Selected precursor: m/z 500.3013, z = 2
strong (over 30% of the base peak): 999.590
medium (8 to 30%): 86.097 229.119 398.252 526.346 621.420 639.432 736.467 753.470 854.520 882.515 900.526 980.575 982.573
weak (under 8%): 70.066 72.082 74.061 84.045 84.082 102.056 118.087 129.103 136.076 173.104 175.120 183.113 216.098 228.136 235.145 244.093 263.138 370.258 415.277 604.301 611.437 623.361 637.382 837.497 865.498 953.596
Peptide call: RQIKINEV
P(correct): 98%
Mods: none
Formula: C43H78N14O13
Monoisotopic mass: 998.5873 Da
Error: +0.8 ppm
Cleavages seen: 5 of 7
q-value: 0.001
Observed mass: 998.588 Da
Residues whose order the peaks leave open: R1-I3
Labelled peaks: imm(V) = 72.08; imm(E-H2O) = 84.05; imm(K-NH3) = 84.08; imm(L/I) = 86.10; imm(E) = 102.06; y1 = 118.09; y2-H2O = 229.12; a3 = 370.26; b3 = 398.25; b4 = 526.35; a5 = 611.44; b5-H2O = 621.42; b5 = 639.43; b6 = 753.47; a7 = 854.52; b7-NH3 = 865.50; b7 = 882.52; parent = 999.59

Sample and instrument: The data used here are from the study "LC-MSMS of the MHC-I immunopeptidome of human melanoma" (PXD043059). Organism: Homo sapiens. Sample details: extract: MHC class I immunoprecipitated peptides. The peptides were analyzed without enzymatic digestion. Acquisition instrument: orbitrap.